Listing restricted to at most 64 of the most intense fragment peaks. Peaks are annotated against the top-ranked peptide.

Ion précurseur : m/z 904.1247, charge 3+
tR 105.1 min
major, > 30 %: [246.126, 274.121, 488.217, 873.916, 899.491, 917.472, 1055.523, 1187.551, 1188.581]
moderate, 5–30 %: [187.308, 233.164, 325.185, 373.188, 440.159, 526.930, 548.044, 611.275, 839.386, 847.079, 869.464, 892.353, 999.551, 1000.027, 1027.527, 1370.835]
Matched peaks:
y8: 899.491
y16^2: 869.464
y20^2: 1055.523
b2 +C(+57.02)L: 274.121
b3 +V: 373.188
b4 +D: 488.217
a2: 246.126
int. PVQ: 325.185
Sequence: C(+57.02)LVDIGADEPVQIIC(+57.02)GAPNVEKGQK
Estimated probability: 90%
Could also be: none close
Molecular formula: C115H192N32O39S2 | Calculated monoisotopic mass: 2709.3466 Da | Error: +2.1 ppm | Explained intensity: 47% | Protein match: Phenylalanine--tRNA ligase beta subunit (pheT, A0ABM5LZQ7) | Protein positions: 66-90 | Species: Bacillus atrophaeus | Observed mass: 2709.352 Da

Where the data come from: The sample comes from Bacillus atrophaeus ATCC 9372. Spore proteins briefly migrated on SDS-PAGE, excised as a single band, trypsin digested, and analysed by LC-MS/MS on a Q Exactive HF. Experimental condition: strain: ATCC 9372; material: spores; extract: SDS-PAGE single band, trypsin digest. The sample was digested using trypsin. These spectra were measured on Q Exactive HF.